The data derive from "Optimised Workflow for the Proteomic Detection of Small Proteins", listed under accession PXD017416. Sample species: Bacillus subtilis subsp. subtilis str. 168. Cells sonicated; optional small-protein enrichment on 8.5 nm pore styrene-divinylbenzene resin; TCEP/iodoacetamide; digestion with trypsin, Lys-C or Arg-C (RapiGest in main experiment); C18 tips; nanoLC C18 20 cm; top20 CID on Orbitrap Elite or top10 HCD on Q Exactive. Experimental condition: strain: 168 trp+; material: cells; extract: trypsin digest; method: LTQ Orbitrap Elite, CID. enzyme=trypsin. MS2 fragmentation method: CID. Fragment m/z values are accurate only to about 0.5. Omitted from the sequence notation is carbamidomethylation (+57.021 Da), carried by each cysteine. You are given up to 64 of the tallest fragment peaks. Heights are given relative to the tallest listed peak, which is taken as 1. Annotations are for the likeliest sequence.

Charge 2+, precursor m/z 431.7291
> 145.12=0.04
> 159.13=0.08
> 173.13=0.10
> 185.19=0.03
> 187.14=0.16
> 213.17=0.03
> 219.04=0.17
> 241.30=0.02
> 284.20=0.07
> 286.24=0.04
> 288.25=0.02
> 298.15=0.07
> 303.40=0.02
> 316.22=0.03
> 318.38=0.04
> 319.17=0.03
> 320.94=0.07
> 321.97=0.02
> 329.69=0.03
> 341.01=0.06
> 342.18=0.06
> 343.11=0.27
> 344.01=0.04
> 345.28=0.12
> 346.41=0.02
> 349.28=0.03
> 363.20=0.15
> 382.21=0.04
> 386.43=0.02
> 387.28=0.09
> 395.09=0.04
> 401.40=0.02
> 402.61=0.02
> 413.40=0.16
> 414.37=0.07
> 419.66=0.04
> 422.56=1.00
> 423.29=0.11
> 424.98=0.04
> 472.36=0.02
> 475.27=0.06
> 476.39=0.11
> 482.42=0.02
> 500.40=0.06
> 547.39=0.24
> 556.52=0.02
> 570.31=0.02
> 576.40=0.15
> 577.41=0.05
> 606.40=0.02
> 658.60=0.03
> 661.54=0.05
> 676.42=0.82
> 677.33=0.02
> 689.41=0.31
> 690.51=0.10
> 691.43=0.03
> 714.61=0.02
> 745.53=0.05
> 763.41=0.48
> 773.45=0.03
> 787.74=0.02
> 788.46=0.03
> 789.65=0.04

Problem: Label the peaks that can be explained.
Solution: y3 (363.20), y4 (476.39), y5 (547.39), y6 (676.42), y7 (763.41), b2 (187.14), b3 (316.22), b4 (387.28), b5 (500.40), y3-18 (345.28), y7-18 (745.53), b3-18 (298.15), b5-18 (482.42), a2 (159.13), a3 (288.25), a5 (472.36), prec-18(2+) (422.56), y6 iso1 (677.33)

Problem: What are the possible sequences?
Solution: VSEALSEK
Posterior probability: 0.99

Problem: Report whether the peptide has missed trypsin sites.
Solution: No missed cleavages.